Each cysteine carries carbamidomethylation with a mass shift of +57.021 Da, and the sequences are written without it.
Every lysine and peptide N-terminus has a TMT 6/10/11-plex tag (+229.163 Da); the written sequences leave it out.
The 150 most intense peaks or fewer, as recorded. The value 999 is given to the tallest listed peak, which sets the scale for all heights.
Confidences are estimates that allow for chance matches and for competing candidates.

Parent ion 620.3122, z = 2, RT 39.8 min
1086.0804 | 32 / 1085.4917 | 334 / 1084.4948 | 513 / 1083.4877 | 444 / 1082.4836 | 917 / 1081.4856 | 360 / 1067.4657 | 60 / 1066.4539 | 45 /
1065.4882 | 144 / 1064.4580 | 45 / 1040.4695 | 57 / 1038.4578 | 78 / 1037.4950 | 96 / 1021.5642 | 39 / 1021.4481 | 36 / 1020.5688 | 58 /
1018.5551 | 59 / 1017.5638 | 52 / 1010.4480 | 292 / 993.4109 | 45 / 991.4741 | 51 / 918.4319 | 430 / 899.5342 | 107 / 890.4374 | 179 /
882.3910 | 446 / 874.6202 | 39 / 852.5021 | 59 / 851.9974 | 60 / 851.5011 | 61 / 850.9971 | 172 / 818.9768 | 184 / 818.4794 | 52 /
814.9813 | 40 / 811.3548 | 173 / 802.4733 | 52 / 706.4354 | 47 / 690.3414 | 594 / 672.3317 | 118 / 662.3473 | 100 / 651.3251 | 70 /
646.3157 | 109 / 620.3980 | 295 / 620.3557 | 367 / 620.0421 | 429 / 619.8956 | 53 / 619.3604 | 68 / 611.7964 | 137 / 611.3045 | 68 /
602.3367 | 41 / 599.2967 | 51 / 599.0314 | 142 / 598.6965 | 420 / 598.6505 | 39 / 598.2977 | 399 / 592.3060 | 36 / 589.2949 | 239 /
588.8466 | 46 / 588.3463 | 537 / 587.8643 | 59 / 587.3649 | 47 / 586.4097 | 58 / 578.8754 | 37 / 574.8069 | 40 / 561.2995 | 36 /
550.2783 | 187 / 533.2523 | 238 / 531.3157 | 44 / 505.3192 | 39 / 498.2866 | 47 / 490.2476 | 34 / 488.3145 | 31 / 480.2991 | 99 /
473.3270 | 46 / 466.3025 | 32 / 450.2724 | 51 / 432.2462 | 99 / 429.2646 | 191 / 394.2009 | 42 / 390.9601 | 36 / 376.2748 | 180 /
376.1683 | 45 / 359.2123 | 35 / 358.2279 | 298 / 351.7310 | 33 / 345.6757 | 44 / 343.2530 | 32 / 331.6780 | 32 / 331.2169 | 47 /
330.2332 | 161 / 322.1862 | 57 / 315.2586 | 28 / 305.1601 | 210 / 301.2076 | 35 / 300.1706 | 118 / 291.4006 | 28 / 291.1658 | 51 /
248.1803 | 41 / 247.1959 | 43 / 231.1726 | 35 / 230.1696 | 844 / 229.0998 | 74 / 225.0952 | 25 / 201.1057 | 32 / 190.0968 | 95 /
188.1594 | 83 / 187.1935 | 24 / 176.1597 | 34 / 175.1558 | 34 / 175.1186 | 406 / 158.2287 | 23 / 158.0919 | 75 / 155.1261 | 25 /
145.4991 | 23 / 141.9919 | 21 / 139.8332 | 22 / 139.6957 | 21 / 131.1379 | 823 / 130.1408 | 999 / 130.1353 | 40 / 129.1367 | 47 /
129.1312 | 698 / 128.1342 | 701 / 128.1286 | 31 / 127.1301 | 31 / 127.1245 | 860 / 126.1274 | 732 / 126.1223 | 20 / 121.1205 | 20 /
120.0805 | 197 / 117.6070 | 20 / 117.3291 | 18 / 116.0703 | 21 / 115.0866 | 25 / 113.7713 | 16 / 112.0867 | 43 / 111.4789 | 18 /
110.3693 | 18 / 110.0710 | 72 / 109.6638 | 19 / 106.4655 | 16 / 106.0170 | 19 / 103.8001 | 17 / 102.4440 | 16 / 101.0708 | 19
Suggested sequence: QACTPMFR
Chance of being right: 99%
PTMs: only the fixed ones | Monoisotopic mass: 1238.6103 Da | Share of listed intensity explained: 51% | Backbone bonds with an ion: 6 of 7 | Species: Felis catus | Precursor neutral mass: 1238.610 Da
Fragment matches: Imm-Q (101.0708) | Imm-R-NH3 (112.0867) | Imm-F (120.0805) | tag reporter (126.1223) | tag reporter (126.1274) | tag reporter (127.1245) | tag reporter (127.1301) | tag reporter (128.1286) | tag reporter (128.1342) | tag reporter (129.1312) | tag reporter (129.1367) | tag reporter (130.1353) | tag reporter (130.1408) | tag reporter (131.1379) | y1-NH3 (158.0919) | y1 (175.1186) | cleaved tag (230.1696) | cleaved tag iso1 (231.1726) | y2-NH3 (305.1601) | y2 (322.1862) | a1 (330.2332) | b1 (358.2279) | PMF internal (376.1683) | b2 (429.2646) | y4-NH3 (533.2523) | y4 (550.2783) | a3 (561.2995) | b3 (589.2949) | p-H2O++ (611.3045) | p-NH3++ (611.7964) | y5 (651.3251) | a4 (662.3473) | b4-H2O (672.3317) | b4 (690.3414) | y6 (811.3548) | y7 (882.3910) | a6 (890.4374) | b6 (918.4319)

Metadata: The specimen is from Felis catus. The sample: material: kidney cortex. Digestion: trypsin. Spectrometer: Orbitrap Fusion Lumos.